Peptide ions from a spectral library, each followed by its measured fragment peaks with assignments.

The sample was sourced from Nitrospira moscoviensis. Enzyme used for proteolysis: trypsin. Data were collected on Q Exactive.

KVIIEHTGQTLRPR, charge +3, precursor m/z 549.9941
120.081[5]
129.103[100]
130.086[4]
136.076[4]
147.113[7]
157.108[5] "y1-H2O"
157.134[8]
175.120[13] "y1"
183.150[16]
185.129[9]
185.166[9]
197.165[8]
199.181[9]
210.161[5] "b2-H2O"
211.144[8] "b2-NH3"
213.160[6]
225.044[6]
227.176[4]
228.171[6] "b2"
237.123[5]
239.095[13]
267.109[5]
272.172[10] "y2"
280.128[8]
299.063[5]
313.223[4]
341.256[5] "b3"
346.211[4]
464.775[4] "y8^2"
467.351[5]
524.790[5] "y9-NH3^2"
527.808[5]
533.301[16] "y9^2"
597.823[16] "y10^2"
654.363[17] "y11^2"
710.906[21] "y12^2"
715.413[5]
760.438[9] "y13^2"
827.491[5] "y7"
915.488[4]
Estimated confidence: high, 99%

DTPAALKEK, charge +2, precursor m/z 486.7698
70.066[100] "immonium P"
72.081[7]
74.061[10] "immonium T"
84.081[24] "immonium K-NH3"
86.097[40] "immonium L/I"
114.042[7]
129.066[8]
129.102[62] "y1-H2O"
130.086[15] "y1-NH3"
141.102[29] "int(PA-CO)"
144.065[47]
147.112[29] "y1"
169.096[29] "int(PA)"
171.076[9]
175.118[13]
189.086[58] "a2"
199.180[13]
217.081[19] "b2"
228.132[18]
240.133[26] "int(PAA)"
242.186[7] "int(LK)"
244.165[7]
245.008[11]
258.144[6] "y2-H2O"
260.196[11]
276.153[7] "y2"
315.202[9]
325.221[9]
353.217[14] "int(PAAL)"
369.727[10] "y7-H2O^2"
378.732[90] "y7^2"
404.249[11] "y3"
481.311[6] "int(PAALK)"
517.331[11] "y4"
588.370[31] "y5"
592.338[6]
610.350[6] "int(PAALKE)"
659.404[35] "y6"
747.359[11]
756.456[30] "y7"
Estimated confidence: high, 99%

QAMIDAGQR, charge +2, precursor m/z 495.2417
70.066[49]
72.081[31]
72.216[14]
72.219[21]
83.061[11]
84.045[13] "immonium Q-NH3"
84.081[22]
86.072[11]
86.097[100] "immonium L/I"
87.080[20]
101.071[17] "a1"
104.053[31] "immonium M"
110.071[65]
112.087[18] "immonium R-NH3"
120.081[14]
129.102[29]
130.086[12]
133.043[16]
136.050[16]
136.075[12]
147.112[27]
154.097[27]
155.081[23]
172.071[11]
172.107[19] "a2"
173.128[14]
175.119[34] "y1"
179.091[11]
182.091[33] "b2-H2O"
207.087[16]
226.118[13]
381.213[14]
401.218[11]
431.234[46] "y4"
437.248[18]
473.255[20]
486.240[27] "precursor-H2O^2"
546.261[42] "y5"
659.342[24] "y6"
790.375[21] "y7"
Estimated confidence: high, 99%

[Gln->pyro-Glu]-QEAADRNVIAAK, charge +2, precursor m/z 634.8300
117.602[7]
129.102[82] "y1-H2O"
130.085[71] "y1-NH3"
147.112[100] "y1"
175.118[28]
200.139[12] "y2-H2O"
201.123[8] "y2-NH3"
218.148[75] "y2"
289.185[39] "y3"
312.117[12] "b3"
329.108[7]
383.158[7] "b4"
384.665[8] "b7^2"
386.245[17] "y7^2"
402.269[12] "y4"
411.689[7]
420.203[20]
434.200[21] "b8^2"
457.254[7]
470.388[7]
514.792[7] "y10^2"
519.284[55]
571.236[9]
617.281[30]
728.009[7]
768.318[37] "b7"
804.348[8]
810.305[7]
839.396[24] "a8"
840.413[8]
867.389[73] "b8"
869.406[8]
952.477[22] "a9"
968.082[7]
980.471[46] "b9"
982.491[8]
1023.510[25] "a10"
1051.508[48] "b10"
1094.546[18] "a11"
1122.540[28] "b11"
Estimated confidence: high, 99%

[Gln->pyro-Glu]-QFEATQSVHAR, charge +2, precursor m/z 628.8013
101.071[23] "immonium Q"
102.055[60] "immonium E"
105.066[48]
110.071[38] "immonium H"
129.102[100]
130.086[16]
136.075[38]
147.112[21]
155.081[16] "int(AT-H2O)"
173.092[14] "int(AT)"
175.118[57] "y1"
181.060[31]
198.087[13] "int(QS-H2O)"
199.180[13]
201.087[15] "int(EA)"
204.134[23]
216.097[90] "int(QS)"
231.112[65] "a2"
246.155[43] "y2"
256.128[36]
259.106[61] "b2"
286.139[28]
329.179[13]
340.680[14]
369.211[14]
383.213[41] "y3"
388.148[54] "b3"
397.211[13]
397.713[16]
455.223[41]
459.183[18] "b4"
482.282[17] "y4"
504.237[23]
569.312[68] "y5"
617.316[17]
680.347[14] "y6-NH3"
697.375[48] "y6"
798.416[60] "y7"
863.417[15]
869.441[23]
Estimated confidence: high, 99%